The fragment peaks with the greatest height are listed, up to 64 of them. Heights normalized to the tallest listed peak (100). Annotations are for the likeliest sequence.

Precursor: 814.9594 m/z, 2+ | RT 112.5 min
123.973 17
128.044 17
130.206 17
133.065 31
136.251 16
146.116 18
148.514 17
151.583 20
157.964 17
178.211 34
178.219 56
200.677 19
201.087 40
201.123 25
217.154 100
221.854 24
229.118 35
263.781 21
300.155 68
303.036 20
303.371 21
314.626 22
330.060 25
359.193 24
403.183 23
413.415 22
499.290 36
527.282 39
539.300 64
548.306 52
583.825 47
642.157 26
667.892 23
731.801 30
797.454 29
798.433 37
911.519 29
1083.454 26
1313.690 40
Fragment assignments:
217.154	y2
229.118	b2
300.155	b3
527.282	b6
798.433	b9
911.519	b10
1313.690	b14
201.123	a2
499.290	a6
403.183	internal TTAE
Match: LDAAGVASLLTTAEVVV (prob. 0.90)
Modifications: none; Elemental formula: C72H125N17O25; Calculated mass: 1627.9033 Da; Precursor mass error: +0.6 ppm; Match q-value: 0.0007; Protein: 60 kDa heat shock protein, mitochondrial (HSPD1, P10809); Taxon: Homo sapiens

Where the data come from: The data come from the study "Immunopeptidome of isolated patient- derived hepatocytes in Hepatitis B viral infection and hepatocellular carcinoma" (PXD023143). The sample was prepared from Homo sapiens. Experimental condition: extract: HLA-I bound peptides (immunoprecipitation). No enzymatic digestion preceded the measurement of these peptides. Measured on Orbitrap Fusion Lumos (HCD).